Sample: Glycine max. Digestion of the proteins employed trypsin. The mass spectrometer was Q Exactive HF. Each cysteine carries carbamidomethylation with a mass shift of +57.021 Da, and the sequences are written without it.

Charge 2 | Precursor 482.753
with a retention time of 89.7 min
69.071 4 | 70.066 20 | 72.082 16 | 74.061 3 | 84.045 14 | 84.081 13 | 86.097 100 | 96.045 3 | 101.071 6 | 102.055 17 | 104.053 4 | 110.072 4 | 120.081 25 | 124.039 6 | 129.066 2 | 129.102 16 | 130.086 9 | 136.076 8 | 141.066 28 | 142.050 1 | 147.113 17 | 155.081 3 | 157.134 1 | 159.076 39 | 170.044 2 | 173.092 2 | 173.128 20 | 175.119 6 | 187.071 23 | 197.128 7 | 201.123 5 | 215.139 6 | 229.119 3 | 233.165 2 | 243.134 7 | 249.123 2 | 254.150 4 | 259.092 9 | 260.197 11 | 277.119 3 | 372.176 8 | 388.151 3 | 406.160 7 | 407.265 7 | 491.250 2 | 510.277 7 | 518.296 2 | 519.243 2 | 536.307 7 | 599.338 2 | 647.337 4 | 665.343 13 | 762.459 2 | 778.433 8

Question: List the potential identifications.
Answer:
- GEIEEFLK - firm

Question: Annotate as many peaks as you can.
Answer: 86.097 (immonium L/I), 159.076 (a(2)), 120.081 (immonium F), 187.071 (b(2)), 102.055 (immonium E), 147.113 (y(1)), 129.102 (y(1)-H2O), 84.045 (immonium E-H2O), 84.081 (immonium K-NH3), 665.343 (y(5)), 260.197 (y(2)), 259.092 (EE internal), 130.086 (y(1)-NH3), 778.433 (y(6)), 372.176 (EIE internal), 406.160 (EEF internal), 243.134 (EI internal), 536.307 (y(4)), 407.265 (y(3)), 215.139 (EI-CO internal), 647.337 (y(5)-H2O), 388.151 (EEF-H2O internal), 277.119 (EF internal), 518.296 (y(4)-H2O), 249.123 (EF-CO internal), 519.243 (IEEF internal)

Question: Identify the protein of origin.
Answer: ATP citrate synthase (LOC100817228, I1MJH5), residues 176 to 183 (other genes whose proteins hold it: 5).

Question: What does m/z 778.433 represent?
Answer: The ion at m/z 778.433 is y(6), corresponding to the last 6 residues (IEEFLK), charge 1+.

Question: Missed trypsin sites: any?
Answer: Missed sites: 0.

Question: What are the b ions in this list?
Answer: b2.